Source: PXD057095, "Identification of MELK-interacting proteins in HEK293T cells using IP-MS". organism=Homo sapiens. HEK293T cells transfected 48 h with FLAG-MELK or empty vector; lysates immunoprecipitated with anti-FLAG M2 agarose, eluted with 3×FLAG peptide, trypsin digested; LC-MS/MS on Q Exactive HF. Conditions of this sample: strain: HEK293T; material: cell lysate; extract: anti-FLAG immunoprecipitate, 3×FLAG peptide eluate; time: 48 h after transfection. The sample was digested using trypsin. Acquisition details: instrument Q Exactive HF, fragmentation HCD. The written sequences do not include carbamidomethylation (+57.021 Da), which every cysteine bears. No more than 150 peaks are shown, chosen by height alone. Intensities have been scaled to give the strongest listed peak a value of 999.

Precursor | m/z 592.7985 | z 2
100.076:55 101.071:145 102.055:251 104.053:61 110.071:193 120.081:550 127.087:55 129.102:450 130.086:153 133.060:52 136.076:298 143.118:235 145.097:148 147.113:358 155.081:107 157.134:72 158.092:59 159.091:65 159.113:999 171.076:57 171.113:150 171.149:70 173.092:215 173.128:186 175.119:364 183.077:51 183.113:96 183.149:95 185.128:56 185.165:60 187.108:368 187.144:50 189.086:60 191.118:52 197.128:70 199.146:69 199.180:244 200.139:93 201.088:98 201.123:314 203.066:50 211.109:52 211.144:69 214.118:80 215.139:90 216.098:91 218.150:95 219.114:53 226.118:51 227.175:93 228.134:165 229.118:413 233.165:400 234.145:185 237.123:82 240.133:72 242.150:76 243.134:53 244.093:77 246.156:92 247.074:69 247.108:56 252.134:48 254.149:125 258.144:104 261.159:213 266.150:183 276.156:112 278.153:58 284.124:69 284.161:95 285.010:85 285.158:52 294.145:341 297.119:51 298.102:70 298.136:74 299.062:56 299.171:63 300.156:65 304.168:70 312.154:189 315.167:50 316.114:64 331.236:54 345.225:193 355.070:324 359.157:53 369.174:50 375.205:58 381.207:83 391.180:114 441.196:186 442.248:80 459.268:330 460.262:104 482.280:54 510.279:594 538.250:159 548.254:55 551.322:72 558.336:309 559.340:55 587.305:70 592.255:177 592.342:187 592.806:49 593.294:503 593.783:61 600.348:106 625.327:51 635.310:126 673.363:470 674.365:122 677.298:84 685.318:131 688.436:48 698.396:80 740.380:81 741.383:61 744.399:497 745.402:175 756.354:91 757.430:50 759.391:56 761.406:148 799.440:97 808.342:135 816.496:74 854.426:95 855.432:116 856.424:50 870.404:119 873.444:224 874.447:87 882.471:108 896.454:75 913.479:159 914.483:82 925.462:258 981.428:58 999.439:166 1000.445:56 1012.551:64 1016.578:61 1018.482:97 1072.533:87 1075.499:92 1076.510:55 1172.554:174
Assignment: [Gln->pyro-Glu]-QTVEADVNGLR (almost certain)
PTMs: cyclisation to pyroglutamate on the N-terminus | Molecular formula: C49H81N15O19 | Calculated monoisotopic mass: 1183.5833 Da | Precursor mass error: -0.7 ppm | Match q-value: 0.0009 | Neutral mass: 1183.582 Da | Residues whose order the peaks leave open: Q1-V3, G9-L10
Annotation: 101.071 -> immonium Q | 102.055 -> immonium E | 158.092 -> y1-NH3 | 175.119 -> y1 | 284.161 -> a3 | 294.145 -> b3-H2O | 312.154 -> b3 | 345.225 -> y3 | 441.196 -> b4 | 459.268 -> y4 | 558.336 -> y5 | 559.340 -> y5 iso1 | 673.363 -> y6 | 674.365 -> y6 iso1 | 744.399 -> y7 | 745.402 -> y7 iso1 | 855.432 -> y8-H2O | 873.444 -> y8 | 874.447 -> y8 iso1